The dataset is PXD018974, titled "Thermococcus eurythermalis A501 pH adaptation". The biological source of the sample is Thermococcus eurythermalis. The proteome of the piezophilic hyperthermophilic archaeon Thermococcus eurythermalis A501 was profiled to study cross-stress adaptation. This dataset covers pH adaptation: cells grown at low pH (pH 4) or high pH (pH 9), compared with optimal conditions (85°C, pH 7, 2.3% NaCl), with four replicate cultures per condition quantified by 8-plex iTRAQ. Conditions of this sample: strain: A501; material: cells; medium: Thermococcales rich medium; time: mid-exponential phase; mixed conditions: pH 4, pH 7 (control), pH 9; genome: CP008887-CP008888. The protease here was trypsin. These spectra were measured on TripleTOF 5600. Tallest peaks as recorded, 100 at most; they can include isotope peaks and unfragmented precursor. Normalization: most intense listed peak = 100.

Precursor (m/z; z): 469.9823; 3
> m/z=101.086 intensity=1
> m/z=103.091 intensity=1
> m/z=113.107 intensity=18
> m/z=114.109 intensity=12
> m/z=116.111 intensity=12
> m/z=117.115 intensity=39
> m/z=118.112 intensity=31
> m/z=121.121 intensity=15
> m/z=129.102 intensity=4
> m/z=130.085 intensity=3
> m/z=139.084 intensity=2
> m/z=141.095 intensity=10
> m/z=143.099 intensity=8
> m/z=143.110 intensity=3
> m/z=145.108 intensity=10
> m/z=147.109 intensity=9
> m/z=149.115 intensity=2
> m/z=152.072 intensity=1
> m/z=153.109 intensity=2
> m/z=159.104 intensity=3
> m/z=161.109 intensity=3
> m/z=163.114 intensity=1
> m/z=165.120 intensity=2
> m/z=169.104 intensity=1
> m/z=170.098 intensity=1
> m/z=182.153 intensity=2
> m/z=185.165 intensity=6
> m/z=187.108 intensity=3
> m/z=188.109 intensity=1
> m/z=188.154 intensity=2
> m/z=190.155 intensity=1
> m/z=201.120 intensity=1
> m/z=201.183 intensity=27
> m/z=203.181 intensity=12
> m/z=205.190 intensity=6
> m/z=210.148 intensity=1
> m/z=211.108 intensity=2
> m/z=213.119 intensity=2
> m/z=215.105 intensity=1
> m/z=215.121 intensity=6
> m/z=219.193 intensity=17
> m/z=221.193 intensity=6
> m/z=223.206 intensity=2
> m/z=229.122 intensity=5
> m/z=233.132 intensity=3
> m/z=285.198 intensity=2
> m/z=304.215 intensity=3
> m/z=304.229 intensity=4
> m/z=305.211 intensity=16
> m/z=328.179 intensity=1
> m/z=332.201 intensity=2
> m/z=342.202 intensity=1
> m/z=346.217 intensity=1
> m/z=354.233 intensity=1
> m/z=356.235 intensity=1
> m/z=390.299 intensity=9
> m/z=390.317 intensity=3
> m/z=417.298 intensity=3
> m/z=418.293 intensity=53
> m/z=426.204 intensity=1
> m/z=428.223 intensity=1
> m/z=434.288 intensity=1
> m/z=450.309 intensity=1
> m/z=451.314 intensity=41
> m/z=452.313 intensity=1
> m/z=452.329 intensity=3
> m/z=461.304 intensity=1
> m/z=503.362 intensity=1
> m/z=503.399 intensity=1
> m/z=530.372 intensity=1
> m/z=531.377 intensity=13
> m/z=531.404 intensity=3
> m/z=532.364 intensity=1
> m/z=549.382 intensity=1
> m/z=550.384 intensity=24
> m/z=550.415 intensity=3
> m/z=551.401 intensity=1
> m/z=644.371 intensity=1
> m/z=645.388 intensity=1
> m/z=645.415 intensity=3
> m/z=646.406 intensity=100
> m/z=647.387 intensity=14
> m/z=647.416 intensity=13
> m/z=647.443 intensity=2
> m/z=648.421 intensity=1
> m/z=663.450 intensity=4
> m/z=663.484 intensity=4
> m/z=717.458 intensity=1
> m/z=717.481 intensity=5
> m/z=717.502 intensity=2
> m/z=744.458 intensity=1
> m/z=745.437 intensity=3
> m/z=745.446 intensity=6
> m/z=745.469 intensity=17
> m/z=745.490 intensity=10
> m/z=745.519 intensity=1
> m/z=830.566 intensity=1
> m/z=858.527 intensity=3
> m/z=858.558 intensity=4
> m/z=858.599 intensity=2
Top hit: [iTRAQ8plex]-ILDVLVK[iTRAQ8plex]
Match confidence: near certain, 99%
Modified residues: an iTRAQ 8-plex tag on the N-terminus and an iTRAQ 8-plex tag on K7
Formula: C52[13C]14H118N14[15N]2O16
Theoretical neutral mass: 1406.9322 Da
Matched intensity: 62%
Bond coverage: 6 of 6
Source protein: Serralysin (TEU_05485, A0A097QTN5)
Protein's organism: Thermococcus eurythermalis
Residues whose order the peaks leave open: none
Peak identities: y1 451.31, y2 550.38, b1 418.29, b2 531.38, b3 646.41, b4 745.47, b5 858.56, y1-17 434.29, y4-17 745.52, a1 390.30, a4 717.48, a5 830.57, internal DV-28 187.11, internal DV 215.11, internal LDV 328.18, whole tag 305.21, reporter ion 113.11, reporter ion 114.11, reporter ion 116.11, reporter ion 117.12, reporter ion 118.11, reporter ion 121.12, internal DV-28 iso1 188.11, y1 iso1 452.31, b3 iso1 647.42, b3 iso2 648.42